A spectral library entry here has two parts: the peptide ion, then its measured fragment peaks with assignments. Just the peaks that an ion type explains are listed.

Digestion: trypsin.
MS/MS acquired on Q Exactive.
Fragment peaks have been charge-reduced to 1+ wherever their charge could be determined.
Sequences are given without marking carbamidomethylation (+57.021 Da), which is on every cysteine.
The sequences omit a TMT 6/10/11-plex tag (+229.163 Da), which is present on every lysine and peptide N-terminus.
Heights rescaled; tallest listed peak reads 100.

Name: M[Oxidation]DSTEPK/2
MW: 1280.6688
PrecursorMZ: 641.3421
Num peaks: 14
230.170 71 whole tag
376.276 15 y1
428.235 35 b2-CH4SO
473.329 100 y2
515.267 8 b3-CH4SO
584.361 7 y3-H2O
602.372 11 y3
616.315 15 b4-CH4SO
703.419 9 y4
745.358 47 b5-CH4SO
790.452 22 y5
809.355 3 b5
905.479 9 y6
1281.678 14 parent
Confidence in the match: confident

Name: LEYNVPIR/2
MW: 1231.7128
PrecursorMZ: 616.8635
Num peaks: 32
136.076 22 imm. Y
158.092 9 y1-NH3
175.119 61 y1
183.149 35 int PI-CO
211.144 17 int PI
230.170 88 whole tag
271.175 11 y2-NH3
275.103 3 int EY-H2O
278.113 9 int YN
288.203 2 y2
293.113 2 int EY
315.259 22 a1
343.254 29 b1
368.229 43 y3-NH3
385.255 22 y3
389.145 5 int EYN-H2O
407.156 7 int EYN
444.302 9 a2
467.297 4 y4-NH3
472.297 40 b2
484.324 9 y4
581.341 5 y5-NH3
598.367 5 y5
607.365 6 a3
635.360 30 b3
721.408 17 a4
749.403 100 b4
761.430 28 y6
820.477 17 a5
848.471 29 b5
890.472 19 y7
1232.719 65 parent
Confidence in the match: confident

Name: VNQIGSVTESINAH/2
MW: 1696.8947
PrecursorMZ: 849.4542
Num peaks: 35
156.077 100 y1
173.128 4 int VT-CO
201.124 3 int VT
209.103 10 y2-H2O
227.114 21 y2
228.134 2 int IN
230.170 65 whole tag
231.097 6 int TE
243.109 2 int NQ
301.243 10 a1
315.167 2 int SIN
324.130 6 y3-NH3
329.238 13 b1
341.156 11 y3
443.281 13 b2
541.273 2 y5
543.346 11 a3
571.340 41 b3
656.430 6 a4
684.424 25 b4
724.417 2 b5-NH3
741.446 17 b5
800.482 5 a6
810.466 14 b6-H2O
828.477 32 b6
899.550 6 a7
909.536 6 b7-H2O
927.546 20 b7
1010.582 7 b8-H2O
1028.593 13 b8
1157.635 11 b9
1216.670 2 a10
1226.659 6 b10-H2O
1244.667 13 b10
1471.786 4 b12
Confidence in the match: confident

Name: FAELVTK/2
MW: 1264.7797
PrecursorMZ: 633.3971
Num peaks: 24
120.081 17 imm. F
201.087 4 int AE
230.170 100 whole tag
314.171 4 int AEL
349.243 23 a1
376.276 29 y1
377.238 36 b1
420.281 7 a2
448.276 25 b2
459.312 2 y2-H2O
477.323 43 y2
549.324 14 a3
576.392 24 y3
577.318 74 b3
662.408 9 a4
689.476 16 y4
690.402 48 b4
761.477 3 a5
789.471 24 b5
800.507 2 y5-H2O
818.518 11 y5
889.556 18 y6
890.517 4 b6
1265.787 93 parent
Confidence in the match: confident

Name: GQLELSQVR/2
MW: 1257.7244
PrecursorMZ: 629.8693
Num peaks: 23
158.092 16 y1-NH3
175.119 54 y1
230.170 59 whole tag
257.161 8 y2-NH3
274.187 5 y2
287.192 13 b1
387.255 9 a2
415.250 24 b2
489.278 5 y4
500.339 7 a3
528.334 23 b3
602.363 18 y5
657.376 63 b4
731.404 7 y6
742.466 4 a5
770.461 20 b5
829.498 4 a6
839.482 8 b6-H2O
844.487 6 y7
857.492 12 b6
967.539 5 b7-H2O
985.550 11 b7
1258.730 100 parent
Confidence in the match: confident

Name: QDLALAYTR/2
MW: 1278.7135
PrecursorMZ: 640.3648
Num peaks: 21
136.076 23 imm. Y
158.092 9 y1-NH3
175.119 36 y1
230.170 53 whole tag
259.140 6 y2-NH3
300.155 3 int DLA
330.234 7 a1
358.229 9 b1
422.203 4 y3-NH3
473.256 23 b2
510.268 3 y4
586.340 11 b3
631.360 3 parent-H2O²⁺
657.377 28 b4
742.466 3 a5
770.461 21 b5
807.472 25 y7
841.498 22 b6
922.499 9 y8
1004.561 4 b7
1279.722 100 parent
Confidence in the match: confident